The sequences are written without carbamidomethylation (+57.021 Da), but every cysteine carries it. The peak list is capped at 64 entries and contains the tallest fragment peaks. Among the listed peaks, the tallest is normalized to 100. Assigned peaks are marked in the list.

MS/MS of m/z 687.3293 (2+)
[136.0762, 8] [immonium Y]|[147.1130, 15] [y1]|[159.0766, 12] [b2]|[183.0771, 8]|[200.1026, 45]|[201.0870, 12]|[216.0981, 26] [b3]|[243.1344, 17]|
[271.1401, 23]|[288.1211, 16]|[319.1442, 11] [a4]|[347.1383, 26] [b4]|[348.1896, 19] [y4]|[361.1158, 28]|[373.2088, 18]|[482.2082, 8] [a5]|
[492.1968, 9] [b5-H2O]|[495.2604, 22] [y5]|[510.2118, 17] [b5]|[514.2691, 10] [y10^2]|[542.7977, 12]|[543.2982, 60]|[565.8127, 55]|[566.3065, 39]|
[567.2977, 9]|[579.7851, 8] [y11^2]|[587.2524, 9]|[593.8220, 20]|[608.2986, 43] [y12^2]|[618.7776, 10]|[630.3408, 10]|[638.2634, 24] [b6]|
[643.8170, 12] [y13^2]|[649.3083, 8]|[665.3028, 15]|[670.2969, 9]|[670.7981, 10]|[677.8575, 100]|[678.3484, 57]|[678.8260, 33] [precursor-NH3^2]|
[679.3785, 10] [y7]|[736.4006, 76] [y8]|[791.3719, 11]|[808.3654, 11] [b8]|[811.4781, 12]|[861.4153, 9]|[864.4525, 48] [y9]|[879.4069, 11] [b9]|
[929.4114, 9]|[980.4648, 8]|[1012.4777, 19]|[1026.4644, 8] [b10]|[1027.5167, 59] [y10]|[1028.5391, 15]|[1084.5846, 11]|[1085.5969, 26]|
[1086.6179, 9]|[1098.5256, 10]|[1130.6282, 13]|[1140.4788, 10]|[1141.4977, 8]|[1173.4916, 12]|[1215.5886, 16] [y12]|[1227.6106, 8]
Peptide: SAGMYQGLAFGGSK (confident)
Modifications: none
Precursor mass error: -0.4 ppm
Matched intensity: 41%
Residues whose order the peaks leave open: G11-S13

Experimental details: Conditions of this sample: run type: standard. Method used for fragmentation: HCD. These are synthetic peptides, not a digest.